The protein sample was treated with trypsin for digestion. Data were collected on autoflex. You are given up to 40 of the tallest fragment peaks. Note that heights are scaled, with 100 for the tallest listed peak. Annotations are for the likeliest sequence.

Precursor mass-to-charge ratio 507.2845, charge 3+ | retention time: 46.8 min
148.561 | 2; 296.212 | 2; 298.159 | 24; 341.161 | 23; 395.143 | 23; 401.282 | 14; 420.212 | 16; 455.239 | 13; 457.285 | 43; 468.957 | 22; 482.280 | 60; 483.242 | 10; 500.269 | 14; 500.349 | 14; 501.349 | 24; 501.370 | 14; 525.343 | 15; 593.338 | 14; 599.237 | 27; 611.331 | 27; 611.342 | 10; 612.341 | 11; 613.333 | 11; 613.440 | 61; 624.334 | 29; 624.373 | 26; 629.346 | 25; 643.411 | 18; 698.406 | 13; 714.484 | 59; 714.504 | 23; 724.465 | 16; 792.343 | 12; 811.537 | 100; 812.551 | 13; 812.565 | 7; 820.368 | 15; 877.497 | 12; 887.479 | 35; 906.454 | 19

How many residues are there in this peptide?
Number of residues: 12.

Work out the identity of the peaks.
* 401.28 = y3 +ILR
* 500.35 = y4 +V
* 613.44 = y5 +L
* 714.48 = y6 +T
* 811.54 = y7 +P
* 395.14 = b3 +GRT[Phospho]
* 483.24 = b4-H3PO4
* 611.34 = b5-H3PO4
* 624.37 = b11-H3PO4++

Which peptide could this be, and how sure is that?
GRT[Phospho]WKPTLVILR (prob. 0.99)

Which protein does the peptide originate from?
Actin-related protein 2/3 complex subunit 1B (ARPC1B, O15143), residues 83 to 94.